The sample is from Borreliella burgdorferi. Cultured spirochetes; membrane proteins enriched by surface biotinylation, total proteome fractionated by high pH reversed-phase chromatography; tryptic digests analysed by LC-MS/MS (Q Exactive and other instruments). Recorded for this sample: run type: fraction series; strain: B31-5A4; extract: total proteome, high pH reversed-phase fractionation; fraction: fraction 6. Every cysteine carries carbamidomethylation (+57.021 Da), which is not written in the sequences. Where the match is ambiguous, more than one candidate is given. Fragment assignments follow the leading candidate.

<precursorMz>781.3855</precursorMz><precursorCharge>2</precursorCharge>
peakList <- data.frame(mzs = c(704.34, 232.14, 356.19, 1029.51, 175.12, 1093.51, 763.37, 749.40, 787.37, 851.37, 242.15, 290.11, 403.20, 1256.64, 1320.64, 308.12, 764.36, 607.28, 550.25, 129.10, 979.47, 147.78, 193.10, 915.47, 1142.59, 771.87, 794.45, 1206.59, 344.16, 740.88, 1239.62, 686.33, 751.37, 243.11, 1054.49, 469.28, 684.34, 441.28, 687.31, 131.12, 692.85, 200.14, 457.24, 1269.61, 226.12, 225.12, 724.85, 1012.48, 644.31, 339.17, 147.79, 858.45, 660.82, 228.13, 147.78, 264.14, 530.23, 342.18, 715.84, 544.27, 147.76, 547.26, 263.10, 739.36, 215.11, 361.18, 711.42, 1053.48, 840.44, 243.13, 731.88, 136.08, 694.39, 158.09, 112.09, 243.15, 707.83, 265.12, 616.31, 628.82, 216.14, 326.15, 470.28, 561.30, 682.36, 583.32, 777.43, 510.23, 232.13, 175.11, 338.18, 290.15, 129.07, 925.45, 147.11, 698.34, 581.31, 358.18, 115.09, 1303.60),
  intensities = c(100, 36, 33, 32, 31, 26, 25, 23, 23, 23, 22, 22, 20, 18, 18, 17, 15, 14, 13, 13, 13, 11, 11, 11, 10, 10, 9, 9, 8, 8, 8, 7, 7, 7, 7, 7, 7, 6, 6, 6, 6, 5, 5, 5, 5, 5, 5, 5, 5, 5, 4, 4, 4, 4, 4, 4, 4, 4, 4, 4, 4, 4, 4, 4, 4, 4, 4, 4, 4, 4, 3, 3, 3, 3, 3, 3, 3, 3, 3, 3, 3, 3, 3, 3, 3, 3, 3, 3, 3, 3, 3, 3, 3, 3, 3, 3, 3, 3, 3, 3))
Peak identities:
- 704.34: y6
- 356.19: b3
- 1029.51: y9-CH4SO
- 175.12: y1
- 1093.51: y9
- 749.40: parent-CH4SO 2+
- 787.37: y7-CH4SO
- 851.37: y7
- 242.15: b2
- 1256.64: y11-CH4SO
- 1320.64: y11
- 607.28: y5
- 979.47: y8
- 915.47: y8-CH4SO
- 1142.59: y10-CH4SO
- 794.45: b7-CH4SO
- 1206.59: y10
- 344.16: y6-NH3 2+
- 686.33: y6-H2O
- 243.11: int(QN)
- 469.28: b4
- 441.28: a4
- 687.31: y6-NH3
- 692.85: y12-CH4SO 2+
- 200.14: int(NI-CO)
- 225.12: b2-NH3
- 724.85: y12 2+
- 339.17: b3-NH3
- 858.45: b7
- 660.82: y11 2+
- 228.13: int(NI)
- 530.23: int(PPGYD)
- 342.18: int(NIN)
- 715.84: y12-H2O 2+
- 547.26: y9 2+
- 215.11: int(QN-CO)
- 711.42: b6
- 840.44: b7-H2O
- 136.08: immonium Y
- 694.39: b6-NH3
- 158.09: y1-NH3
- 112.09: immonium R-NH3
- 243.15: int(NK)
- 628.82: y11-CH4SO 2+
- 470.28: int(NINK)
- 583.32: b5
- 510.23: y4
- 338.18: b3-H2O
- 290.15: y2
- 1303.60: y11-NH3
Best hit: IQNINKM[Oxidation]PPGYDR (90%)
Modified residues: oxidation on M7; Elemental formula: C67H108N20O21S; Calculated monoisotopic mass: 1560.7719 Da; Share of listed intensity explained: 61%; Cleavages seen: 11 of 12; Observed mass: 1560.756 Da; Order taken from the database: G10-Y11